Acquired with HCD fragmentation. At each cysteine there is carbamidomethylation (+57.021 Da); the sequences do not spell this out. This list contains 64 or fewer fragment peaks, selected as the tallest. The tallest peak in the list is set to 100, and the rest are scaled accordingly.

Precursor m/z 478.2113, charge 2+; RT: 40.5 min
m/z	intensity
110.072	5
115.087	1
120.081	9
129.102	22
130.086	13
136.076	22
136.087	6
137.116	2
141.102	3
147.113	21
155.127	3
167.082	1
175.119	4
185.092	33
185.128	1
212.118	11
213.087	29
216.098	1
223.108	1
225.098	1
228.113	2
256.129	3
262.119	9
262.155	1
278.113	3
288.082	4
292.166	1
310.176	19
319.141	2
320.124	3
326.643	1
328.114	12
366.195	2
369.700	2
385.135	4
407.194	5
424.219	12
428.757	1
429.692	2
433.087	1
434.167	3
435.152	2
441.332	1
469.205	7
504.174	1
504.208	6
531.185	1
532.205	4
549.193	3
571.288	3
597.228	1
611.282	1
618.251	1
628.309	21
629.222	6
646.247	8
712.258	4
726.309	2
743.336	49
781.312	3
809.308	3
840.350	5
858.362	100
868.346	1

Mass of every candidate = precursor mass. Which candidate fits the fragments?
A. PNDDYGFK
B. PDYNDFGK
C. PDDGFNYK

C, PDDGFNYK.

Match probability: 0.99
Peak identities: {"147.113": "y1", "310.176": "y2", "424.219": "y3", "571.288": "y4", "628.309": "y5", "743.336": "y6", "858.362": "y7", "213.087": "b2", "328.114": "b3", "385.135": "b4", "532.205": "b5", "646.247": "b6", "809.308": "b7", "129.102": "y1-H2O", "130.086": "y1-NH3", "292.166": "y2-H2O", "407.194": "y3-NH3", "611.282": "y5-NH3", "726.309": "y6-NH3", "840.350": "y7-H2O", "629.222": "b6-NH3", "185.092": "a2", "504.208": "a5", "618.251": "a6", "781.312": "a7", "469.205": "parent-H2O(2+)", "262.119": "internal FN", "278.113": "internal NY", "288.082": "internal DDG", "319.141": "internal GFN", "320.124": "internal DGF", "434.167": "internal DGFN", "435.152": "internal DDGF", "120.081": "Imm-F", "136.076": "Imm-Y"}